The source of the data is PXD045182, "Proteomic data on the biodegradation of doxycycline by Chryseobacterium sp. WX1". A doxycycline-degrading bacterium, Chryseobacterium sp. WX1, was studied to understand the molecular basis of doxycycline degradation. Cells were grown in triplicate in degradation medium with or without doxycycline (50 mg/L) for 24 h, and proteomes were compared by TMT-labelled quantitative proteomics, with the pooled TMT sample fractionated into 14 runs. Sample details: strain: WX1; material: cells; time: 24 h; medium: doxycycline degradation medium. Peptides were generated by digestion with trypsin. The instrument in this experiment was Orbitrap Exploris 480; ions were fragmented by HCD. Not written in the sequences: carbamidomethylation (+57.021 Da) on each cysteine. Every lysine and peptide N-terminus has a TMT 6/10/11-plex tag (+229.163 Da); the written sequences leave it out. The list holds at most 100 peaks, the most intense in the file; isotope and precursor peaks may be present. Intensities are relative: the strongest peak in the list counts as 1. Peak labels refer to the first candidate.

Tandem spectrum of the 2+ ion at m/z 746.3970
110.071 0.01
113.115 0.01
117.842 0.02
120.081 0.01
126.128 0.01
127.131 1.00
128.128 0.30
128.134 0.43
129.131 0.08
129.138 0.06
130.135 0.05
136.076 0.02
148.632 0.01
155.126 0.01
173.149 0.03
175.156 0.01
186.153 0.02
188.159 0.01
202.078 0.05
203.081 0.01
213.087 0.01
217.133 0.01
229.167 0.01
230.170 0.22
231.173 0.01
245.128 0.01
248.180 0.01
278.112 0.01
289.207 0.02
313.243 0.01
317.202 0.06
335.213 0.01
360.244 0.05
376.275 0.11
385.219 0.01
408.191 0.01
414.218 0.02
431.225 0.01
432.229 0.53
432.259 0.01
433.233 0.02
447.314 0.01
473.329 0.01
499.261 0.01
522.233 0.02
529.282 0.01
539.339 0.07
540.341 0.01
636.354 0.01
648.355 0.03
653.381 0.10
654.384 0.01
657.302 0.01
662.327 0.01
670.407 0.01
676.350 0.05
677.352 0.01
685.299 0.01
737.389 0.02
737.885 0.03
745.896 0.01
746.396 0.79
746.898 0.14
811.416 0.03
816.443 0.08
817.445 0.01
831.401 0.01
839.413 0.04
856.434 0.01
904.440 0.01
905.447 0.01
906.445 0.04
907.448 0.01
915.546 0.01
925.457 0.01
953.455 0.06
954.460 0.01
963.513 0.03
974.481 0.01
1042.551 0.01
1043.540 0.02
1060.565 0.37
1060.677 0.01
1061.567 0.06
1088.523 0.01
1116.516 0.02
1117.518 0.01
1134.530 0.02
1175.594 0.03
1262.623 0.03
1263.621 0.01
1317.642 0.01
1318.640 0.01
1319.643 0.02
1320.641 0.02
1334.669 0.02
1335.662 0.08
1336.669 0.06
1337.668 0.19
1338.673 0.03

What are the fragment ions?
127.131 reporter ion | 746.396 prec++ | 432.229 b2 | 128.134 reporter ion | 1060.565 y6 | 128.128 reporter ion | 230.170 intact tag | 746.898 prec++ M+1 | 376.275 y1 | 653.381 y3 | 816.443 y4 | 129.131 reporter ion | 539.339 y2 | 129.138 reporter ion | 1061.567 y6 M+1 | 953.455 b6 | 317.202 b1 | 130.135 reporter ion | 676.350 b4 | 839.413 b5 | 811.416 a5 | 737.885 prec-NH3++ | 648.355 a4 | 963.513 y5 | 1175.594 y7 | 414.218 b2-H2O | 433.233 b2 M+1 | 1116.516 b7 | 737.389 prec-H2O++ | 1043.540 y6-NH3 | 136.076 imm(Y) | 289.207 a1 | 522.233 internal-PFYN | 1088.523 a7 | 245.128 internal-PF | 529.282 b3 | 925.457 a6 | 217.133 internal-PF-CO | 120.081 imm(F) | 636.354 y3-NH3 | 408.191 internal-PFY | 685.299 internal-PFYNY | 817.445 y4 M+1 | 954.460 b6 M+1 | 231.173 intact tag M+1 | 654.384 y3 M+1 | 540.341 y2 M+1 | 1117.518 b7 M+1 | 278.112 internal-YN | 677.352 b4 M+1 | 213.087 internal-DP | 126.128 reporter ion

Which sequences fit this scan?
SDPFYNYK (99%)

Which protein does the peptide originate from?
Metal-dependent hydrolase (EG352_04085, A0AAD1DTQ0, Chryseobacterium indologenes), residues 22 to 29; the same sequence is also encoded elsewhere (other genes: 5).

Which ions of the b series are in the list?
b1, b2, b3, b4, b5, b6 and b7.